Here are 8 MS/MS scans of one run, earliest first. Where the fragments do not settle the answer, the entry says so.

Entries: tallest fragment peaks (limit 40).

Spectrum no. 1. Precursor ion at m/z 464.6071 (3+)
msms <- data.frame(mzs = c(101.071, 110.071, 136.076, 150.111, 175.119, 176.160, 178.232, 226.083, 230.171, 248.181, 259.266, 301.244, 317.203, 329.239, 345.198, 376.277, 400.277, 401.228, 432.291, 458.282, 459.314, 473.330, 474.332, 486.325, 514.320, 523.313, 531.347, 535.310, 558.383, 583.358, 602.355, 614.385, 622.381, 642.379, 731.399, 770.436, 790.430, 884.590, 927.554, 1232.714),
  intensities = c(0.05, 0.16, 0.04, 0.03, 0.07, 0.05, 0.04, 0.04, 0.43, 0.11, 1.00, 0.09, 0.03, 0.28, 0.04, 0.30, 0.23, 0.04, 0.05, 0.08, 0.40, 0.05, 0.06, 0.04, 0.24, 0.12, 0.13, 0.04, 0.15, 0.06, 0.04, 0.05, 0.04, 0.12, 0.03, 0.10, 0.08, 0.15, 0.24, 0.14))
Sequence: (tmt)-VANQQVM(ox)K(tmt)
Match probability: 99%
Runners-up: none
Theoretical neutral mass: 1390.8008 Da; Matched intensity: 49%; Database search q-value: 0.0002; Organism: Bacillus subtilis; Neutral mass: 1390.799 Da; Order not fixed by the main ion series: none
Ion assignments: y1+ 376.28, y2+ 523.31, y3+ 622.38, b1+ 329.24, b2+ 400.28, b3+ 514.32, b4+ 642.38, b5+ 770.44, y2-CH4SO+ 459.31, y3-CH4SO+ 558.38, a1+ 301.24, a3+ 486.33, a4+ 614.39, imm(Q) 101.07, intact tag 230.17

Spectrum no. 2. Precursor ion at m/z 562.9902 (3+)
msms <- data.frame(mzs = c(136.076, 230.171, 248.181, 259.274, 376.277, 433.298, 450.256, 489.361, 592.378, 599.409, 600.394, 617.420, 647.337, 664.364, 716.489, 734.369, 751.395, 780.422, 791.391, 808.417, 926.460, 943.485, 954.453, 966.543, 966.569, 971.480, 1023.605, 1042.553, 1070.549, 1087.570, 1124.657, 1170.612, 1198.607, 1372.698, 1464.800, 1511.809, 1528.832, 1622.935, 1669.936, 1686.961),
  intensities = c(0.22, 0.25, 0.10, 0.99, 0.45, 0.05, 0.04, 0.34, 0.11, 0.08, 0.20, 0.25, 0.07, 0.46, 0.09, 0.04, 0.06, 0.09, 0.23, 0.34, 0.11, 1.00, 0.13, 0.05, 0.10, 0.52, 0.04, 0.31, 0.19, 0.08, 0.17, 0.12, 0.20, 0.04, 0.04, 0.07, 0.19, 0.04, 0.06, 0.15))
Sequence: (tmt)-RYDSGYVQLK(tmt)
Match probability: 99%
Runners-up: none
Theoretical neutral mass: 1685.9507 Da; Matched intensity: 72%; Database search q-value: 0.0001; Organism: Bacillus subtilis; Neutral mass: 1685.949 Da; Order not fixed by the main ion series: R1-D3
Ion assignments: y1+ 376.28, y2+ 489.36, y3+ 617.42, y4+ 716.49, y7+ 1023.61, b3+ 664.36, b4+ 751.40, b5+ 808.42, b6+ 971.48, b7+ 1070.55, b8+ 1198.61, y3-H2O+ 599.41, y3-NH3+ 600.39, b3-NH3+ 647.34, b4-NH3+ 734.37, b5-NH3+ 791.39, b6-NH3+ 954.45, a5+ 780.42, a6+ 943.49, a7+ 1042.55, a8+ 1170.61, precursor+ 1686.96, imm(Y) 136.08, intact tag 230.17

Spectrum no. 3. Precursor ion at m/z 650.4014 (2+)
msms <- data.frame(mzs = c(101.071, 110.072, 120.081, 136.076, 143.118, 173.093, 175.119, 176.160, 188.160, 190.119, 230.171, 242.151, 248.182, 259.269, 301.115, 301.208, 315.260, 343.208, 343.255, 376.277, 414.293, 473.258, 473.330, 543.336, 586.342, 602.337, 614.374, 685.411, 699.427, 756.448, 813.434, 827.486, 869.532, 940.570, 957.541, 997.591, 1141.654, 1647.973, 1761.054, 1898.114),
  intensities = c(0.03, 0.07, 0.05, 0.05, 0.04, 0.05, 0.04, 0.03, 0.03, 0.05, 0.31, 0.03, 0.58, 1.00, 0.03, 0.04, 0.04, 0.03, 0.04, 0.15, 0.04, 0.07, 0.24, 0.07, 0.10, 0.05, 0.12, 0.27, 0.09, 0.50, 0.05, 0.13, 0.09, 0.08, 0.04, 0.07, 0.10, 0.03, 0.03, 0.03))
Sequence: (tmt)-IIAGLGELER
Match probability: 45%
Runners-up: none
Neutral mass: 1298.788 Da
Ion assignments: y1+ 175.12, y9+ 957.54, b1+ 343.26, a1+ 315.26, intact tag 230.17
Probably co-isolated: (tmt)-NEILQLM(ox)M(ox)IEPK(tmt) (3+, m/z 650.37): y1+ 376.28, b2+ 473.26, y2+ 473.33, b3+ 586.34, b4+ 699.43, b5+ 827.49, b6+ 940.57

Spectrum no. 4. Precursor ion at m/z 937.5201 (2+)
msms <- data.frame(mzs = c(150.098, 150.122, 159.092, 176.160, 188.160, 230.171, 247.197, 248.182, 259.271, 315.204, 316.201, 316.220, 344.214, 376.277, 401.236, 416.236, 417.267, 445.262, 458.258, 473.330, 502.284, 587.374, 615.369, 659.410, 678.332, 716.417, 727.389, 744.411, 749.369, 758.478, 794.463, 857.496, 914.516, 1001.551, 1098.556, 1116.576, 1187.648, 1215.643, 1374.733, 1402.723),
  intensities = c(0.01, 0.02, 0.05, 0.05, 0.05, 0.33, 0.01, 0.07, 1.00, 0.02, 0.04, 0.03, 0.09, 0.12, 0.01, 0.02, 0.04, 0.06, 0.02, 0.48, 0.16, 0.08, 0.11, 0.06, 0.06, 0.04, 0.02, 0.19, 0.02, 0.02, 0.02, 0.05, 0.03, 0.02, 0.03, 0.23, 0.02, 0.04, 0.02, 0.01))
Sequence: (tmt)-NTGIELGSDVWPK(tmt)
Match probability: 90%
Runners-up: none
Theoretical neutral mass: 1873.0351 Da; Matched intensity: 61%; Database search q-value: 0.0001; Organism: Bacillus subtilis; Neutral mass: 1873.026 Da; Order not fixed by the main ion series: none
Ion assignments: y1+ 376.28, y2+ 473.33, y3+ 659.41, y4+ 758.48, b1+ 344.21, b2+ 445.26, b3+ 502.28, b4+ 615.37, b5+ 744.41, b6+ 857.50, b7+ 914.52, b8+ 1001.55, b9+ 1116.58, b10+ 1215.64, b5-NH3+ 727.39, a1+ 316.22, a2+ 417.27, a4+ 587.37, a5+ 716.42, a10+ 1187.65, imm(W) 159.09, intact tag 230.17

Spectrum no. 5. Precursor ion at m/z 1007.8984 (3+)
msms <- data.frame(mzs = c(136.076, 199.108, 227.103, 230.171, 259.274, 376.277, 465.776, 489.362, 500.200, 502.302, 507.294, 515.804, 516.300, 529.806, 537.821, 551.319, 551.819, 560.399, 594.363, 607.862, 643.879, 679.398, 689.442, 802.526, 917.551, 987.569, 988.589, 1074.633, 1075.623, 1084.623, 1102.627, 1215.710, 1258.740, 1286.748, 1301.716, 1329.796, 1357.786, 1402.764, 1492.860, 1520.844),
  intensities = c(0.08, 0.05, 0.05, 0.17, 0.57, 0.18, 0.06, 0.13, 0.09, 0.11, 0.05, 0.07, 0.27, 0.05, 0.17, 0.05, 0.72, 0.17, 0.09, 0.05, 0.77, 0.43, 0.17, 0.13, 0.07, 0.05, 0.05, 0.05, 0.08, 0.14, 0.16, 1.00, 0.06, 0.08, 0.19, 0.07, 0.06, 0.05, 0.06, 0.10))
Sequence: (tmt)-DK(tmt)GGNTAIAAYVTPESADIEALK(tmt)
Match probability: 99%
Runners-up: none
Theoretical neutral mass: 3020.6639 Da; Matched intensity: 82%; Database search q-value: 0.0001; Organism: Bacillus subtilis; Neutral mass: 3020.673 Da; Order not fixed by the main ion series: D1-N5, P14-E15
Ion assignments: y1+ 376.28, y2+ 489.36, y3+ 560.40, y4+ 689.44, y5+ 802.53, y6+ 917.55, y7+ 988.59, y8+ 1075.62, y10+ 1301.72, y11+ 1402.76, b5++ 465.78, b6++ 516.30, b7+ 1102.63, b7++ 551.82, b8+ 1215.71, b9+ 1286.75, b9++ 643.88, b10+ 1357.79, b10++ 679.40, b11+ 1520.84, y8-NH3++ 529.81, b6-H2O++ 507.29, b7-H2O+ 1084.62, a7+ 1074.63, a10+ 1329.80, a11+ 1492.86, TP internal 199.11, PE internal 227.10, PESAD internal 500.20, imm(Y) 136.08, intact tag 230.17

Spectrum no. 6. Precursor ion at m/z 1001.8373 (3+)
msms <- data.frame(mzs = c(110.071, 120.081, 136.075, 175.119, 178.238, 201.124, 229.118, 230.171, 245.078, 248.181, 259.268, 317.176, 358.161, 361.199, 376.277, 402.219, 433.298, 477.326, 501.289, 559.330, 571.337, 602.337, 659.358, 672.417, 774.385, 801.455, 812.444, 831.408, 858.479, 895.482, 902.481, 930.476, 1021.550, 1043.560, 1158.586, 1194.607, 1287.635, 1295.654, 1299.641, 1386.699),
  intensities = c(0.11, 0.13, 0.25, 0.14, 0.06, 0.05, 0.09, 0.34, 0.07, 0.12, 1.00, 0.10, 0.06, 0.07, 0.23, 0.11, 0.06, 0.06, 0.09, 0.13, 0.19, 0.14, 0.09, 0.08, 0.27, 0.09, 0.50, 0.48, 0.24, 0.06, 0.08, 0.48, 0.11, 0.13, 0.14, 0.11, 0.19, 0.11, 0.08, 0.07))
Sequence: (tmt)-GDVTGDGIIDEVFLTGNQMPGSPLWR
Match probability: 90%
Runners-up: none
Theoretical neutral mass: 3002.5011 Da; Matched intensity: 38%; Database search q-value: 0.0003; Organism: Bacillus subtilis; Neutral mass: 3002.490 Da; Order not fixed by the main ion series: G1-D2, I8-M19, P20-S22, P23-L24
Ion assignments: y1+ 175.12, y2+ 361.20, y4+ 571.34, y7+ 812.44, b2+ 402.22, b3+ 501.29, b4+ 602.34, b5+ 659.36, b6+ 774.39, b7+ 831.41, IDE internal 358.16, imm(F) 120.08, intact tag 230.17
Probably co-isolated: (tmt)-TVEIEGYYDINVWYSYADNTK(tmt) (3+, m/z 1001.17): y1+ 376.28, y2+ 477.33, b3+ 559.33, b4+ 672.42, b5+ 801.46, b6+ 858.48, b7+ 1021.55, b9+ 1299.64

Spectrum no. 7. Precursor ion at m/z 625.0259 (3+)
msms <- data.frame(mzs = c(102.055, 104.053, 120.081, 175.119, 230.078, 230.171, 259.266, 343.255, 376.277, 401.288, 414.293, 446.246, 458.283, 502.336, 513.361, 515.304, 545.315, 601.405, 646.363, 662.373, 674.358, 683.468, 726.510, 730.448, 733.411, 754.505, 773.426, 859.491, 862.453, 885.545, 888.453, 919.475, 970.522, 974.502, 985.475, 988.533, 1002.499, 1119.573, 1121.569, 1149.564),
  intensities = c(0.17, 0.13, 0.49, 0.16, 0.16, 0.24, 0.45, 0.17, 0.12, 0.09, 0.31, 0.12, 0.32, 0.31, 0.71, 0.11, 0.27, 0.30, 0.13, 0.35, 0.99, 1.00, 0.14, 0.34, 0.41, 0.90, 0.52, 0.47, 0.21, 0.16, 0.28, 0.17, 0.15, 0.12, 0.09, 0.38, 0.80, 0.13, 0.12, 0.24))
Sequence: (tmt)-LAVIGAMEEEVTILR
Match probability: 99%
Runners-up: none
Theoretical neutral mass: 1872.0593 Da; Matched intensity: 49%; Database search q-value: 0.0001; Organism: Bacillus subtilis; Neutral mass: 1872.056 Da; Order not fixed by the main ion series: I4-G5
Ion assignments: y1+ 175.12, y3+ 401.29, y4+ 502.34, y5+ 601.41, y6+ 730.45, y7+ 859.49, y8+ 988.53, y9+ 1119.57, b1+ 343.26, b2+ 414.29, b3+ 513.36, b5+ 683.47, b6+ 754.51, b7+ 885.55, y8-H2O+ 970.52, a6+ 726.51, imm(E) 102.06, imm(M) 104.05, intact tag 230.17

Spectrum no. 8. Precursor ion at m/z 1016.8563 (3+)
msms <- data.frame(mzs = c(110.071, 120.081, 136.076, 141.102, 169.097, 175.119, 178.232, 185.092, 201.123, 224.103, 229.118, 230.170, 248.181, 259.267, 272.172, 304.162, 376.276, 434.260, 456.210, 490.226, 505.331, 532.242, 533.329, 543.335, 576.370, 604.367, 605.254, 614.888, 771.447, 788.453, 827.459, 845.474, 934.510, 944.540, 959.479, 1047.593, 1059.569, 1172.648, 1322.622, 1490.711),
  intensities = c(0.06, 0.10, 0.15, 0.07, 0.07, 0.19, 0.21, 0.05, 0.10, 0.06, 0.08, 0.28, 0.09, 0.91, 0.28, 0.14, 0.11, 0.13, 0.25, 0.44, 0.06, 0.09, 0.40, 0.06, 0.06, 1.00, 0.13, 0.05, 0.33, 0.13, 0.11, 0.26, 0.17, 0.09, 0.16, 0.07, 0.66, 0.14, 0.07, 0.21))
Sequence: (tmt)-GFVAPSGVDLIC(cam)IPAFTDIQIDGEER
Match probability: 99%
Runners-up: none
Theoretical neutral mass: 3047.5477 Da; Matched intensity: 68%; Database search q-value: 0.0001; Organism: Bacillus subtilis; Neutral mass: 3047.547 Da; Order not fixed by the main ion series: G1-F2, P5-S6, I11-I13, P14-A15, F16-D18, I19-I21, G23-E24
Ion assignments: y1+ 175.12, y2+ 304.16, y4+ 490.23, y5+ 605.25, y8+ 959.48, y11+ 1322.62, y13+ 1490.71, b2+ 434.26, b3+ 533.33, b4+ 604.37, b6+ 788.45, b7+ 845.47, b8+ 944.54, b9+ 1059.57, b10+ 1172.65, b7-H2O+ 827.46, a3+ 505.33, a4+ 576.37, AP-CO internal 141.10, AP internal 169.10, PS internal 185.09, DL-CO internal 201.12, DL internal 229.12, PSGVD internal 456.21, PAFTD internal 532.24, imm(F) 120.08, intact tag 230.17

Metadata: The sample analysed here came from Bacillus subtilis PY79. Sample conditions: strain: PY79; material: mature spores; extract: high pH reversed-phase peptide fraction; fraction: 4. The peptides come from proteins digested with trypsin. Which instrument? Orbitrap Fusion.